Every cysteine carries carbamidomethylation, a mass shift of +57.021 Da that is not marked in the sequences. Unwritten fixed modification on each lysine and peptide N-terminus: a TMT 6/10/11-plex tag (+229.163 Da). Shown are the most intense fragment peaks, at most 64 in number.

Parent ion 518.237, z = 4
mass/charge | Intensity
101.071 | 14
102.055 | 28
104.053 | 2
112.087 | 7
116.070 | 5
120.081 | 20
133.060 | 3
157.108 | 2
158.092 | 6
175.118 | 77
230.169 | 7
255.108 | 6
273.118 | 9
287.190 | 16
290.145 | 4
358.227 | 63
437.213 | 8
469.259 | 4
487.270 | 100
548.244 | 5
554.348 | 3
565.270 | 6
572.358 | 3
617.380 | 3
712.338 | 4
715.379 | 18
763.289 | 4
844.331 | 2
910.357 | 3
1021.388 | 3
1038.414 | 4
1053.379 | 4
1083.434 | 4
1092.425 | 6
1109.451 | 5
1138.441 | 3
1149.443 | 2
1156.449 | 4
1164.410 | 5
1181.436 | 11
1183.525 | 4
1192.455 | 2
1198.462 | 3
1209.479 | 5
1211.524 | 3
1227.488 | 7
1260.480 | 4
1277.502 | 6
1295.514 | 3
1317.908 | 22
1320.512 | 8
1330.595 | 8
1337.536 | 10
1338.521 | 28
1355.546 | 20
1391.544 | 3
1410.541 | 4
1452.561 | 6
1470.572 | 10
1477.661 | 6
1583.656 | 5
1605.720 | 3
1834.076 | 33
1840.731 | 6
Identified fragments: nothing assigned
Match: unassigned
Measured neutral mass: 2068.919 Da

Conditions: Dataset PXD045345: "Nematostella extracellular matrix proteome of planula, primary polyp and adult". Source species: Nematostella vectensis. Sample details: material: decellularized mesoglea (extracellular matrix). Enzymatic digestion was performed using trypsin. MS used: Q Exactive.